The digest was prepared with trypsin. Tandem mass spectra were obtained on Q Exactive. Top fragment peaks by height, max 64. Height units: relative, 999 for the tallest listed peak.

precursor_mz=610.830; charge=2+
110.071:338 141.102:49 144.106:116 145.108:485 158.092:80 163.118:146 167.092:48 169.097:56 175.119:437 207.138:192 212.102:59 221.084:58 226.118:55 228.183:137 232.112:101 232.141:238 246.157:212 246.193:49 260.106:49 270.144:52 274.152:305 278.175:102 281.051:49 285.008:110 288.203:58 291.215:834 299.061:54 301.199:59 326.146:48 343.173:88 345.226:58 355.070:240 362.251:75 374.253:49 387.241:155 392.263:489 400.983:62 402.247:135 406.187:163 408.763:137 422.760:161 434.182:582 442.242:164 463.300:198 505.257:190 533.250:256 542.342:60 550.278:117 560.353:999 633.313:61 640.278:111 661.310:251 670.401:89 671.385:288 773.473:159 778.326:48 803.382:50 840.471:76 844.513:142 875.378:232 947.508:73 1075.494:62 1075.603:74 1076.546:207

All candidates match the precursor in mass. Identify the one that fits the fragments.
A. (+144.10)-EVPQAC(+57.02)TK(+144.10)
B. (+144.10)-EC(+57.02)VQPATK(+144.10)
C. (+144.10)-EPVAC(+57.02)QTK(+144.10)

(+144.10)-EC(+57.02)VQPATK(+144.10), listed as B. b and y ions matched: 4 for A, 9 for B and 4 for C.

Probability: 99%
Identified fragments:
int(PA-CO) 141.102
tag ion 145.108
int(PA) 169.097
int(QP) 226.118
int(C(+57.02)V-CO) 232.112
a1 246.157
int(C(+57.02)V) 260.106
int(PAT) 270.144
b1 274.152
y1 291.215
y2-H2O 374.253
y2 392.263
a2 406.187
b2 434.182
y3 463.300
a3 505.257
b3 533.250
y4-H2O 542.342
y4 560.353
a4 633.313
b4 661.310
y5-H2O 670.401
y5-NH3 671.385
y7 947.508